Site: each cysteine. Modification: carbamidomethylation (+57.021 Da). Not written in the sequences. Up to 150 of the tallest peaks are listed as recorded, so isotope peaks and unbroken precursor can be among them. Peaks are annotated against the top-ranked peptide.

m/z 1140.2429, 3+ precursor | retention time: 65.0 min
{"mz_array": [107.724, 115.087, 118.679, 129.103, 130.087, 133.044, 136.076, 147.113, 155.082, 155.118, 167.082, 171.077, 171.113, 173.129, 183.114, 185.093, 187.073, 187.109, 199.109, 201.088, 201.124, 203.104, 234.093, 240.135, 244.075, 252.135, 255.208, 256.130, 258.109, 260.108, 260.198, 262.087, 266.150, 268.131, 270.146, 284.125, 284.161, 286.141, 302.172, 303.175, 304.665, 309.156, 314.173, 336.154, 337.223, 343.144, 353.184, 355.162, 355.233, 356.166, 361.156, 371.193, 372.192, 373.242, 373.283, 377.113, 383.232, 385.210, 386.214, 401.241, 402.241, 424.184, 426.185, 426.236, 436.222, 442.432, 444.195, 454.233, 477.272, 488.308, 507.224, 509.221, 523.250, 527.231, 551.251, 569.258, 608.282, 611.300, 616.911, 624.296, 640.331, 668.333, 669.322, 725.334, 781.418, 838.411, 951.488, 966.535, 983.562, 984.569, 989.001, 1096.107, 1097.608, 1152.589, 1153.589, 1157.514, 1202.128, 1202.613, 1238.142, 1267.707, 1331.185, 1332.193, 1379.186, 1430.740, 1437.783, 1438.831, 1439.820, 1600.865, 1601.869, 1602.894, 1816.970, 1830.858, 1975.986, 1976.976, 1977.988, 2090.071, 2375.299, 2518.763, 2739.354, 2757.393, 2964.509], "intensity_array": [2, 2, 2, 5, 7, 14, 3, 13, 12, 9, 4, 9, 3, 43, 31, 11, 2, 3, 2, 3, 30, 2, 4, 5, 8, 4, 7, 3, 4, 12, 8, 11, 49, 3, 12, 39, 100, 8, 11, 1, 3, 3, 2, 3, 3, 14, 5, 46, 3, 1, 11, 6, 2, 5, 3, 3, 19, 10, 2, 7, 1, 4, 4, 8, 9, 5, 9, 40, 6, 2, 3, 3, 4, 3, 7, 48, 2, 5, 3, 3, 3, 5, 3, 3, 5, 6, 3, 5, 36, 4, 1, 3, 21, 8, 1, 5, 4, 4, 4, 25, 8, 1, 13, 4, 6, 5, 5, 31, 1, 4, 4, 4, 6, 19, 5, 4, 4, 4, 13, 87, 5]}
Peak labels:
129.103  y_1-18
130.087  y_1-17
133.044  C(cam) immonium
136.076  Y immonium
147.113  y_1
155.082  internal-PG
171.113  internal-AV
173.129  a_2
183.114  b_2-18
185.093  internal-TT-18
187.073  internal-GE
199.109  internal-TP
201.088  internal-EA
201.124  b_2
203.104  internal-TT
234.093  internal-CT-28
244.075  internal-CT-18
256.130  internal-TPG
258.109  internal-GEA
260.108  internal-VC
260.198  y_2
262.087  internal-CT
284.125  internal-PGE
284.161  b_3-18
286.141  internal-AVD
302.172  b_3
303.175  b_3 iso1
314.173  internal-VDV
343.144  internal-TVC-18
355.162  internal-PGEA
356.166  internal-PGEA iso1
361.156  internal-TVC
373.242  a_4
373.283  y_3
377.113  internal-CTD
383.232  b_4-18
385.210  internal-AVDV
386.214  internal-AVDV iso1
401.241  b_4
402.241  b_4 iso1
454.233  internal-PGEAV
488.308  y_4
569.258  internal-PGEAVD
966.535  y_8-17
983.562  y_8
984.569  y_8 iso1
989.001  y_17(2+)
1097.608  y_9
1152.589  y_20(2+)
1202.128  y_21(2+)
1267.707  y_11
1379.186  y_25(2+)
1600.865  y_14
1601.869  y_14 iso1
1816.970  y_16
1976.976  y_17
1977.988  y_17 iso1
2090.071  y_18
2739.354  y_25-18
2757.393  y_25
ID: VTTVCTPGEAVDVICTDYGIAVNPNRQDIIK
Assignment confidence: 99%
Modified residues: only the fixed ones
Backbone bonds with an ion: 17 of 30
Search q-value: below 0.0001
From protein: Citrate lyase alpha chain (citF, A0AAE6IU37)
Location: 431-461
Precursor neutral mass: 3417.707 Da

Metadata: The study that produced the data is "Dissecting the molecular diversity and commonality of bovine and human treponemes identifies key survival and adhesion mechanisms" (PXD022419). Proteolysis: trypsin. Note that the instrument was Q Exactive.